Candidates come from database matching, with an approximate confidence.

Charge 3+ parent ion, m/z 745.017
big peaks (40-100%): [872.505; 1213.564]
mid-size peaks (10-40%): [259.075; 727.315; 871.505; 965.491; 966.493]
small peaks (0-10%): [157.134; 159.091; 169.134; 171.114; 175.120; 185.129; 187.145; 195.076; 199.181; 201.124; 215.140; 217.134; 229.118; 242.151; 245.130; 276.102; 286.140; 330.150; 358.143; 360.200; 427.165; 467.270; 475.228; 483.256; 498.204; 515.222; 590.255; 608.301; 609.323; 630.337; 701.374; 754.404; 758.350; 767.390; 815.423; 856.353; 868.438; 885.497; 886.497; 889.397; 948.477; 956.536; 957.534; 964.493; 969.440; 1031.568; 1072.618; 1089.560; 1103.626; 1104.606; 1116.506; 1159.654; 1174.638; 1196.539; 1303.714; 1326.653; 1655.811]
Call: QM[Oxidation]VSAATAMIPFLEHDDANR, secure
Modified residues: oxidation on M2 | Chemical formula: C94H149N27O32S2 | Theoretical neutral mass: 2232.0303 Da | Explained intensity: 36% | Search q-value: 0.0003 | Protein's organism: Streptomyces rimosus | Observed mass: 2232.029 Da
Peak identities: 175.120 y1; 259.075 b2-NH3; 276.102 b2; 358.143 b3-NH3; 360.200 y3; 475.228 y4; 590.255 y5; 727.315 y6; 758.350 b8-H2O; 856.353 y7; 889.397 b9-H2O; 969.440 y8; 1116.506 y9; 1196.539 y10-NH3; 1213.564 y10; 1326.653 y11

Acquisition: The sample under study is from Streptomyces rimosus subsp. rimosus. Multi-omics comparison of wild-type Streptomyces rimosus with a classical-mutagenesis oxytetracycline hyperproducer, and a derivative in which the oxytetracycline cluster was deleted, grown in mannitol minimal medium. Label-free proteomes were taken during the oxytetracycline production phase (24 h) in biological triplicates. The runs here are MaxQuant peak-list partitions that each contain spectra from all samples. Experimental condition: material: cells. Enzyme used for proteolysis: trypsin. Acquired on Q Exactive HF. Fragments with a clear isotope pattern were recalculated as singly charged ions.